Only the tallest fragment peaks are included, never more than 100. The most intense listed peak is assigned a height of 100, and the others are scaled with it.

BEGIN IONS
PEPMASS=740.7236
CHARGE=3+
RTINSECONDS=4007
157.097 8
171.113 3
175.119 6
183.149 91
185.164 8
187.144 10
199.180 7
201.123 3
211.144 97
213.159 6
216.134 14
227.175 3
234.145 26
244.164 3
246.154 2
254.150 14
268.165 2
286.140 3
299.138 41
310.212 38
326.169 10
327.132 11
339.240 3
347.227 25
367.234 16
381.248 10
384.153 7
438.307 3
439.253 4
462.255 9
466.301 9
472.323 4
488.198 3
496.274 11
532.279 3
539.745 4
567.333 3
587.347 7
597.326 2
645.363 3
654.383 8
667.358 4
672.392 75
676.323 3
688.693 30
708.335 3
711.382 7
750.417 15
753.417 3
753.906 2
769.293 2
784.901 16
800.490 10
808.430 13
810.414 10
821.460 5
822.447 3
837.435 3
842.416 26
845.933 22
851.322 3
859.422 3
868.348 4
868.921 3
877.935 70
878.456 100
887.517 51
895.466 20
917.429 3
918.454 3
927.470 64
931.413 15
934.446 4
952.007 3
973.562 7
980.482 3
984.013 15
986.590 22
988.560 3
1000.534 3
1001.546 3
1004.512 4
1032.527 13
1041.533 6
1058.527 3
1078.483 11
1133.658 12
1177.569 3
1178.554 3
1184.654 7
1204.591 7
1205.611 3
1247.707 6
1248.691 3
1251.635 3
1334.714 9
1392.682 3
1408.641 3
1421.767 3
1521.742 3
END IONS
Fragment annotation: 211.14 [int(PL)] | 183.15 [int(PL-CO)] | 672.39 [y(6)] | 877.94 [y(16)++] | 927.47 [y(17)++] | 887.52 [y(8)] | 310.21 [int(VPL)] | 688.69 [y(19)+++] | 842.42 [y(15)++] | 234.15 [y(2)] | 347.23 [y(3)] | 845.93 [y(16)-CH4SO++] | 986.59 [y(9)] | 895.47 [y(17)-CH4SO++] | 367.23 [b(4)] | 784.90 [y(14)++] | 984.01 [y(18)++] | 254.15 [b(3)] | 216.13 [y(2)-H2O] | 1032.53 [y(19)++] | 1133.66 [y(10)] | 496.27 [int(PLVAD)] | 326.17 [int(PLD)] | 800.49 [y(7)] | 381.25 [int(PLVA)] | 810.41 [y(15)-CH4SO++] | 462.26 [y(4)] | 466.30 [b(5)] | 185.16 [int(LV-CO)] | 157.10 [b(2)] | 654.38 [y(6)-H2O] | 711.38 [y(13)++] | 213.16 [int(LV)] | 1247.71 [y(11)] | 439.25 [int(PLDI)] | 952.01 [y(18)-CH4SO++] | 567.33 [y(10)++] | 171.11 [int(VA)] | 918.45 [y(17)-H2O++] | 868.92 [y(16)-H2O++] | 1000.53 [y(19)-CH4SO++] | 438.31 [a(5)] | 339.24 [a(4)] | 286.14 [int(VAD)] | 1421.77 [y(13)] | 201.12 [int(IS)]
Top candidate: GVPLVADM(+15.99)SSNFVSKPLDISK (confident)
Elemental formula: C98H162N24O32S
Bond coverage: 16 of 20
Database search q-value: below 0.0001
Protein match: phosphoserine transaminase (100116064, A0A7M7LLB6)
Protein positions: 169-189
Protein's organism: Nasonia vitripennis
Residues whose order the peaks leave open: G1-V2, P16-L17, S20-K21

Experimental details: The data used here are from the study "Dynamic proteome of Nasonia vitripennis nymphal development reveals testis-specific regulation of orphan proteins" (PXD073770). Sample origin: Nasonia vitripennis. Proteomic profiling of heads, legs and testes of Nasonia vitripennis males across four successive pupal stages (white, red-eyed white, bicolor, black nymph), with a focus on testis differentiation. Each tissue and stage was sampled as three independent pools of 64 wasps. Protease for the digest: trypsin. Spectra from Q Exactive HF.